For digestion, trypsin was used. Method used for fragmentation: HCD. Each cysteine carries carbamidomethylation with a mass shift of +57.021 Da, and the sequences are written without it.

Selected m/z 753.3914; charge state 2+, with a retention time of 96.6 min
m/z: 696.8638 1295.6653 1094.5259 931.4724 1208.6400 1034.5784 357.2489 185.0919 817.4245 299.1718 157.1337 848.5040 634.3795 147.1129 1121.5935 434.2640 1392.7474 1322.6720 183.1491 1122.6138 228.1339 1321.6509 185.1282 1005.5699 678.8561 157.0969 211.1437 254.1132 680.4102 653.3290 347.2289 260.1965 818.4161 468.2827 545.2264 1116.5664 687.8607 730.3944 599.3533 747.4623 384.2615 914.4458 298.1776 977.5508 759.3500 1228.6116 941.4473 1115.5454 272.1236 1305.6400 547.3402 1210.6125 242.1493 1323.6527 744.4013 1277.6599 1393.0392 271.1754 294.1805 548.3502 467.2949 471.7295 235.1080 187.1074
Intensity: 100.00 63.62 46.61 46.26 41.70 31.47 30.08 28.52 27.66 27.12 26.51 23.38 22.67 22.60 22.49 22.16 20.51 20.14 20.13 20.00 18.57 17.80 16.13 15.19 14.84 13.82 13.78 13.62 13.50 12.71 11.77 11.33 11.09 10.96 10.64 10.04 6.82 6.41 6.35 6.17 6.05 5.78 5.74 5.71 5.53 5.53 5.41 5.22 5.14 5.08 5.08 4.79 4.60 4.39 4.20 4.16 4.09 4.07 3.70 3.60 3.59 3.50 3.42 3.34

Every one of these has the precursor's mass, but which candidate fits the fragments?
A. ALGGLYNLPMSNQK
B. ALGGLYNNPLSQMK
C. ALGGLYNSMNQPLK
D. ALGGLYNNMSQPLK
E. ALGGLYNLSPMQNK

C fits best.

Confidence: very high
Annotation: [(147.1129, "y1"), (260.1965, "y2"), (357.2489, "y3"), (599.3533, "y5"), (730.3944, "y6"), (817.4245, "y7"), (931.4724, "y8"), (1094.5259, "y9"), (1321.6509, "y12"), (185.1282, "b2"), (242.1493, "b3"), (299.1718, "b4"), (467.2949, "y4-18"), (468.2827, "y4-17"), (914.4458, "y8-17"), (157.1337, "a2"), (271.1754, "a4"), (228.1339, "internal LGG")]
Likely co-fragmented peptide: IPSSSGETLSLSSLK (2+), giving b2 211.1437, b3 298.1776, y3 347.2289, y4 434.2640, y6 634.3795, y7 747.4623, b8 759.3500, y8 848.5040, y9 977.5508, y10 1034.5784, y12 1208.6400, y13 1295.6653